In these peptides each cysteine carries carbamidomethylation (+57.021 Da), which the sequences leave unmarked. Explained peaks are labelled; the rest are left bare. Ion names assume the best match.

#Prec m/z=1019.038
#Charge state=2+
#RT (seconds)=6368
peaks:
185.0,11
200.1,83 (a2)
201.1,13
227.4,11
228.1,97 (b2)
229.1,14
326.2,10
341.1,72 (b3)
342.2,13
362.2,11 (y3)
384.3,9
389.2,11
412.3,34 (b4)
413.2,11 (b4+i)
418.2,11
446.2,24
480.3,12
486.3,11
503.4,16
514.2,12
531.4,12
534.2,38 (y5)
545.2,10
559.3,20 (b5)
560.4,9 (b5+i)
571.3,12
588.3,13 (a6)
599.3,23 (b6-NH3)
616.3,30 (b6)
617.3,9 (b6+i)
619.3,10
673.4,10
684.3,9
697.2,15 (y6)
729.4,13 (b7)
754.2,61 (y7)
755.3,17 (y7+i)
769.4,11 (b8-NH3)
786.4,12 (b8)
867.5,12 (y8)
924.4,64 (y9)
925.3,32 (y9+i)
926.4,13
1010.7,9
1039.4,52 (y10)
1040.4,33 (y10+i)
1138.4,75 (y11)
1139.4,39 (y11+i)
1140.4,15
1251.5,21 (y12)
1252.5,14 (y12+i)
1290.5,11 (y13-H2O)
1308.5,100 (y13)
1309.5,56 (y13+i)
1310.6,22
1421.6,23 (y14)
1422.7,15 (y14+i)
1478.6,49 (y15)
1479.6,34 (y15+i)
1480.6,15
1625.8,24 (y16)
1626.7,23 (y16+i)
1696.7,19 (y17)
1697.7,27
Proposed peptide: NIIAFGIGIVDGLGYGDNTK (confident, 99%)
Modified residues: none; Elemental formula: C92H145N23O29; Theoretical neutral mass: 2036.0579 Da; Intensity explained: 79%; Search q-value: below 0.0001; From protein: Glycerol-3-phosphate dehydrogenase [NAD(P)+] (gpsA, D6GPV7); Position in protein: 190-209; Measured neutral mass: 2036.061 Da

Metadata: Material from Filifactor alocis was analysed. Experimental condition: material: cells; medium: fastidious anaerobe agar; time: 3 days; extract: tryptic digest (PreOmics iST). The digesting enzyme was trypsin. Which instrument and fragmentation? Orbitrap Fusion and HCD. The fragment scans are low resolution (about ±0.5 m/z).